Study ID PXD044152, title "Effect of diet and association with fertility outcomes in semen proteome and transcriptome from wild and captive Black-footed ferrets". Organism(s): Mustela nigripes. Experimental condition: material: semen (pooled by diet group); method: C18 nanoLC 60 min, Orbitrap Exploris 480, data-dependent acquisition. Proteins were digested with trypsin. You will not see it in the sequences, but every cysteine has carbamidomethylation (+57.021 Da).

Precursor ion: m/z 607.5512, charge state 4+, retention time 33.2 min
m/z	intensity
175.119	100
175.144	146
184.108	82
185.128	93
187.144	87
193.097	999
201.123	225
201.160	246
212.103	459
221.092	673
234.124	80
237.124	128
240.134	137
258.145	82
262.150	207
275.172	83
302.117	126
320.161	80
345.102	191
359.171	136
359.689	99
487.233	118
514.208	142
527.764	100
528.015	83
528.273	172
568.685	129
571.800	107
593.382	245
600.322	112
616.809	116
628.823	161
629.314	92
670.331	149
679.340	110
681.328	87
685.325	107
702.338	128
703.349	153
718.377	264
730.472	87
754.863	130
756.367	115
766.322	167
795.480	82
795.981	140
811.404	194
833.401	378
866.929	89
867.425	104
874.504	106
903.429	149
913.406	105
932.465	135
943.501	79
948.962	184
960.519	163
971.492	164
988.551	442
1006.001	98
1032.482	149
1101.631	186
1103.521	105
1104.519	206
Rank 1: GYVPNFQLFEKGDVN(deam)GEKEQK
How sure: 0.99
PTMs: deamidation on N15
Precursor mass error: +0.1 ppm
Backbone bonds with an ion: 13 of 20
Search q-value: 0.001
Precursor neutral mass: 2426.176 Da
Matched peaks:
mz,ion
193.097,a2
221.092,b2
258.145,y2-NH3
275.172,y2
320.161,b3
359.171,internal-PNF
359.689,y6++
487.233,internal-PNFQ
527.764,y18++++
528.015,y18++++ iso1
616.809,y11++
681.328,y12++
703.349,y18+++
718.377,y6
754.863,y13++
811.404,y14++
833.401,y7
866.929,y15-NH3++
867.425,y15-NH3++ iso1
932.465,y8
948.962,y16++
1006.001,y17++
1104.519,y10